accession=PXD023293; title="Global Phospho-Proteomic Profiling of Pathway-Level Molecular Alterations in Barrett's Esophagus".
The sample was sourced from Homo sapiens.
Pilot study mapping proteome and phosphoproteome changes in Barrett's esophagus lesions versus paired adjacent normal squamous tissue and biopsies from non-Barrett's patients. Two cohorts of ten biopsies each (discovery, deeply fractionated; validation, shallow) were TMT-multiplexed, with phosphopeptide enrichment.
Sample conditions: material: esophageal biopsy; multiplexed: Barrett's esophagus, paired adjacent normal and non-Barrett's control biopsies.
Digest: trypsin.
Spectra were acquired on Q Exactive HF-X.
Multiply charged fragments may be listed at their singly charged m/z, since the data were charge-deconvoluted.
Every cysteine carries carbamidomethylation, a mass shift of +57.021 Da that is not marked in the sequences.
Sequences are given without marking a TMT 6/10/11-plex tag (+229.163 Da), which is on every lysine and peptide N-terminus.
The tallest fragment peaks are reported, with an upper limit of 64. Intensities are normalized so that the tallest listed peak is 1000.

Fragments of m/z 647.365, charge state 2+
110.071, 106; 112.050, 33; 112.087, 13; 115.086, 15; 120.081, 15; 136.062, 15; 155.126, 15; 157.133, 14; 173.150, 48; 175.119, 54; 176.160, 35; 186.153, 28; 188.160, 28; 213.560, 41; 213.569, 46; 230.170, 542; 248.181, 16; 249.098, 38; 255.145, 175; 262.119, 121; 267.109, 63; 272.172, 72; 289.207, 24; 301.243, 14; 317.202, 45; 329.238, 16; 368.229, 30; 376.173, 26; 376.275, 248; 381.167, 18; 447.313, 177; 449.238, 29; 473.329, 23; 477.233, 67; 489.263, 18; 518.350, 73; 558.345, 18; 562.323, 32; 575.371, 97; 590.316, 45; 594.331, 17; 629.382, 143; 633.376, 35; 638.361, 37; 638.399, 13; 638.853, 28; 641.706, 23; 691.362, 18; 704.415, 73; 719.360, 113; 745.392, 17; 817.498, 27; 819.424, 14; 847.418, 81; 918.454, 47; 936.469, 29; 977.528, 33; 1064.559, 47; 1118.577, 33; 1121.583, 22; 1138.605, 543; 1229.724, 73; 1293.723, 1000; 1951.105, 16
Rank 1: SCLEQAK
Confidence in the match: 0.99
Modifications: only the fixed ones
Chemical formula: C49[13C]8H98N12[15N]2O17S
Theoretical neutral mass: 1292.7164 Da
Observed mass: 1292.715 Da
Residues whose order the peaks leave open: none
Peaks accounted for:
110.071, 106 (?); 112.050, 33 (?); 112.087, 13 (?); 115.086, 15 (?); 120.081, 15 (?); 136.062, 15 (?); 155.126, 15 (?); 157.133, 14 (?); 173.150, 48 (?); 175.119, 54 (?); 176.160, 35 (?); 186.153, 28 (?); 188.160, 28 (?); 213.560, 41 (?); 213.569, 46 (?); 230.170, 542 (cleaved tag); 248.181, 16 (?); 249.098, 38 (?); 255.145, 175 (?); 262.119, 121 (?); 267.109, 63 (?); 272.172, 72 (?); 289.207, 24 (a1); 301.243, 14 (?); 317.202, 45 (b1); 329.238, 16 (?); 368.229, 30 (?); 376.173, 26 (?); 376.275, 248 (y1); 381.167, 18 (?); 447.313, 177 (y2); 449.238, 29 (a2); 473.329, 23 (?); 477.233, 67 (b2); 489.263, 18 (y6²⁺); 518.350, 73 (?); 558.345, 18 (y3-NH3); 562.323, 32 (a3); 575.371, 97 (y3); 590.316, 45 (b3); 594.331, 17 (?); 629.382, 143 (?); 633.376, 35 (?); 638.361, 37 (precursor-H2O²⁺); 638.399, 13 (?); 638.853, 28 (precursor-NH3²⁺); 641.706, 23 (?); 691.362, 18 (a4); 704.415, 73 (y4); 719.360, 113 (b4); 745.392, 17 (?); 817.498, 27 (y5); 819.424, 14 (a5); 847.418, 81 (b5); 918.454, 47 (b6); 936.469, 29 (?); 977.528, 33 (y6); 1064.559, 47 (?); 1118.577, 33 (?); 1121.583, 22 (?); 1138.605, 543 (?); 1229.724, 73 (?); 1293.723, 1000 (precursor); 1951.105, 16 (?)